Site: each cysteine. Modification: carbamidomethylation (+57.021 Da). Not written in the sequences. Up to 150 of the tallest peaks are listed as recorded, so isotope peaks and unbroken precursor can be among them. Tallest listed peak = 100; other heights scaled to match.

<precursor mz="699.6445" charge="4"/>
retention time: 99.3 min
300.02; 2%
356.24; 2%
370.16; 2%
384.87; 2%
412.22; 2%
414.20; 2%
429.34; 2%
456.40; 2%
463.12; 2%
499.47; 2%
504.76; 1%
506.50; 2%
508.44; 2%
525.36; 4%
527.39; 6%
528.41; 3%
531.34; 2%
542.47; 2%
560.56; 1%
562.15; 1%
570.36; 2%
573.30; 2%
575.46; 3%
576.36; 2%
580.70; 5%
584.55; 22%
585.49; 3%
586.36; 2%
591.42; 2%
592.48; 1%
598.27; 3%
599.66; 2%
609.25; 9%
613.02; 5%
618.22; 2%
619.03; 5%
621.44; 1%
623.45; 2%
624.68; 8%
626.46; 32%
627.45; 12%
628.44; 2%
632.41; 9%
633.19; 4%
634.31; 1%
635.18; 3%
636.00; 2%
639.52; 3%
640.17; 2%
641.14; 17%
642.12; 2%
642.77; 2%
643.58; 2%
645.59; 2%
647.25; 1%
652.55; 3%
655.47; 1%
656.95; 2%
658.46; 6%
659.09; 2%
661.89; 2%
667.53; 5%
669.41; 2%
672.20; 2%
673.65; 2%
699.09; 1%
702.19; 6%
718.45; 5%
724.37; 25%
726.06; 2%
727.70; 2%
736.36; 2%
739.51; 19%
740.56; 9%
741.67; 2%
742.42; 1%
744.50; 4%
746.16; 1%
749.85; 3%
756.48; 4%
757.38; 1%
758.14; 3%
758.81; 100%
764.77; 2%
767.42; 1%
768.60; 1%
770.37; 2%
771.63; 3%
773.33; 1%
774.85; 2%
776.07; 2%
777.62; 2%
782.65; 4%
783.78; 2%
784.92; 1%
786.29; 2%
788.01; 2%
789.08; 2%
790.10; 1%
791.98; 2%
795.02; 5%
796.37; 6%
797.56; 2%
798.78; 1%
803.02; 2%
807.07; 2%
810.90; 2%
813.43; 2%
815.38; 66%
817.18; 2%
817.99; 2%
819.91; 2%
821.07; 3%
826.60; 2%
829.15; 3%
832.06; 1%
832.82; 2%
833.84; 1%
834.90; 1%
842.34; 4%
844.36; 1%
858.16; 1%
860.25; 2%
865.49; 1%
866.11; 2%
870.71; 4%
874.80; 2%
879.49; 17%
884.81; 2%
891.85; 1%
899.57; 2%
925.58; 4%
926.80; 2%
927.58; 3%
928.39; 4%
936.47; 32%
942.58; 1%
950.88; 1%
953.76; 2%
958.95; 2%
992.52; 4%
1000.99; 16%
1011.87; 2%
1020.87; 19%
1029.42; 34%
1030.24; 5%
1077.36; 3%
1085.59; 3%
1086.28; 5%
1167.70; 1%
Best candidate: DRALAVLGENQIISVGVVSGRNIWKT
How sure: 0.99
Modifications: none; Chemical formula: C123H207N37O37; Calculated mass: 2794.5454 Da; Precursor error: +1.3 ppm; Intensity explained: 57%; Bonds covered: 8 of 25; Organism: Schizosaccharomyces pombe
Matched peaks: 527.39 (b5); 528.41 (b5 13C); 584.55 (b11 2+); 609.25 (y11 2+ or b6-NH3); 624.68 (y17 3+); 626.46 (b6); 627.45 (b6 13C); 641.14 (b12 2+); 724.37 (y20 3+); 739.51 (b7); 740.56 (b7 13C); 758.81 (y14 2+); 815.38 (y15 2+); 879.49 (y16 2+); 925.58 (b9); 936.47 (y17 2+); 1000.99 (y18 2+); 1029.42 (y19 2+)

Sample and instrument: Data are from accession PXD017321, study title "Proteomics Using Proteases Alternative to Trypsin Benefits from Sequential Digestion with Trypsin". The sample was prepared from Schizosaccharomyces pombe OY26. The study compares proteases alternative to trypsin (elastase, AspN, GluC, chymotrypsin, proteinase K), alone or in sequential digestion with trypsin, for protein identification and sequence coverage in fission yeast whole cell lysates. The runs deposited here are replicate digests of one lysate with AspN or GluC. Experimental condition: strain: oy26; material: whole cell lysate; extract: in-gel digest with AspN. Protease for the digest: Asp-N. Mass spectrometer: LTQ Orbitrap Elite. Fragmentation method: CID. Fragments were measured at unit resolution, so match them within 0.5 m/z.